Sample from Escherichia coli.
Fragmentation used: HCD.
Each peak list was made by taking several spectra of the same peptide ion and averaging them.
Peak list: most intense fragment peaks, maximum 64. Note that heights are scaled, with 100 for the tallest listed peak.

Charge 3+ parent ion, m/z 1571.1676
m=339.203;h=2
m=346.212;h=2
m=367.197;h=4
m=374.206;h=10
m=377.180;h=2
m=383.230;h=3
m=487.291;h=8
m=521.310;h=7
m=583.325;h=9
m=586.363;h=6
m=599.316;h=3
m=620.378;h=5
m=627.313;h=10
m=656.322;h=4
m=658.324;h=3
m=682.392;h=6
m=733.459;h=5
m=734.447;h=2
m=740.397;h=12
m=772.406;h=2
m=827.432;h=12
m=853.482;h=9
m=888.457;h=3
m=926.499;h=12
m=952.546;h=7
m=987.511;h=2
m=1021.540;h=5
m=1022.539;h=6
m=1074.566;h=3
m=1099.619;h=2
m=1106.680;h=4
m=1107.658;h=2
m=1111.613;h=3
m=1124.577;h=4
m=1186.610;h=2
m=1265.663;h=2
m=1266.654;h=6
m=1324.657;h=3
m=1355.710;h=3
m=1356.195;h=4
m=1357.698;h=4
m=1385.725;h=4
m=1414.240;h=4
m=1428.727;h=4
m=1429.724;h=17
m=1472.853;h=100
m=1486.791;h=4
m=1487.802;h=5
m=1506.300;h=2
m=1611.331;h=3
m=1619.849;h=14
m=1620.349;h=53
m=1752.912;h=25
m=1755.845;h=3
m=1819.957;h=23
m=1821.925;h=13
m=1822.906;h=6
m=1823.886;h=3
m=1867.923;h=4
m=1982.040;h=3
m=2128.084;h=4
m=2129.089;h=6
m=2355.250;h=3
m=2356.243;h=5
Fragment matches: 377.180 [y3], 627.313 [y11++], 772.406 [b7-H2O], 888.457 [y8], 987.511 [y9], 1074.566 [b10], 1124.577 [y10], 1324.657 [y12], 1414.240 [b27-NH3++], 1611.331 [y30-NH3++], 1619.849 [y30++], 1752.912 [y16], 1867.923 [y17], 2128.084 [y19], 2129.089 [y19 isotope], 2355.250 [y21], 2356.243 [precursor++]
Possible peptides: {"Q(pyro)VLTHLDLNGIASKVEIAGPGFINIFLDPAFLAEHVQQALASDR": "probable"}
PTMs: cyclisation to pyroglutamate on Q1
Chemical formula: C215H336N56O63
Cleavages seen: 12 of 43